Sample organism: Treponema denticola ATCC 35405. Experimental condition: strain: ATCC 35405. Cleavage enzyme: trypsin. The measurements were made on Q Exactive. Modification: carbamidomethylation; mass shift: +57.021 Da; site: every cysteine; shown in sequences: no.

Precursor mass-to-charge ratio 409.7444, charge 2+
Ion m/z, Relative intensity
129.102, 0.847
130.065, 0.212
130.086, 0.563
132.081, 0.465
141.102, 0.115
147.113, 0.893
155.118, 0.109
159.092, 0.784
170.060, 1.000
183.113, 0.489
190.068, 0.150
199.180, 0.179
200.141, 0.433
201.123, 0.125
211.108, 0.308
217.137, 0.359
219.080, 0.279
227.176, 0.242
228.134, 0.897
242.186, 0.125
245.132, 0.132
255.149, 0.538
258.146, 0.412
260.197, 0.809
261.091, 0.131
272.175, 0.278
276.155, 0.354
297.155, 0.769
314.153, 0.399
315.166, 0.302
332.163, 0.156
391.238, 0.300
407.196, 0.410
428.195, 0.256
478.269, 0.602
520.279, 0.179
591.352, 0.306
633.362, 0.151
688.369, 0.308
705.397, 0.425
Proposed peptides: {"INLSMLK": "99%"}
Calculated mass: 817.4732 Da
Share of listed intensity explained: 53%
Bond coverage: 6 of 6
Source protein: Nudix hydrolase domain-containing protein (TDE_1956, Q73LA9)
Precursor neutral mass: 817.474 Da
Order not fixed by the main ion series: none
Peak assignments: {"b2": 228.13, "y1": 147.11, "y1-H2O": 129.10, "y2": 260.20, "int NLS-H2O": 297.16, "y4": 478.27, "y1-NH3": 130.09, "a2": 200.14, "y6": 705.40, "int LSM-H2O": 314.15, "b2-NH3": 211.11, "y6-NH3": 688.37, "y5": 591.35, "int NLS": 315.17, "y3": 391.24, "int LSM": 332.16, "y2-H2O": 242.19}